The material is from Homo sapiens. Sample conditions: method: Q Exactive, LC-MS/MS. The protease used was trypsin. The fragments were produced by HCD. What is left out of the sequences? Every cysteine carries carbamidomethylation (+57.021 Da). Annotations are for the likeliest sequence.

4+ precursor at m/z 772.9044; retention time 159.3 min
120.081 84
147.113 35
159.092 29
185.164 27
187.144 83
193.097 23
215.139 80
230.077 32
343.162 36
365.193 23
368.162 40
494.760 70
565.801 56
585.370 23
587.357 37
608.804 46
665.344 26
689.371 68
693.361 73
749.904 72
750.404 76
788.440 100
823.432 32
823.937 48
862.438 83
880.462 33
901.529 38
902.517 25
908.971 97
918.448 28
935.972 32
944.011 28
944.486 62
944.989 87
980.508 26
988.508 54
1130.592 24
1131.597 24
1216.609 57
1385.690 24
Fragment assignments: 147.113: y1 | 693.361: y12(2+) | 749.904: y13(2+) | 823.432: y14(2+) | 880.462: y15(2+) | 908.971: y16(2+) | 365.193: b4 | 689.371: b7 | 788.440: b8 | 901.529: b9 | 1130.592: b11 | 565.801: b11(2+) | 665.344: b14(2+) | 944.486: b19(2+) | 935.972: b19-NH3(2+) | 230.077: NN(deam) internal | 343.162: INN(deam) internal | 120.081: imm(F) | 159.092: imm(W) | 750.404: y13(2+) M+1 | 823.937: y14(2+) M+1 | 944.989: b19(2+) M+1 | 1131.597: b11 M+1
Candidate sequences:
  VAGHPNIVINN(deam)AAGNFISPTERLSPNAWK [65%]
  VAGHPNIVIN(deam)NAAGNFISPTERLSPNAWK [25%]
From protein: 2,4-dienoyl-CoA reductase [(3E)-enoyl-CoA-producing], mitochondrial (DECR1, Q16698); Protein positions: 134-162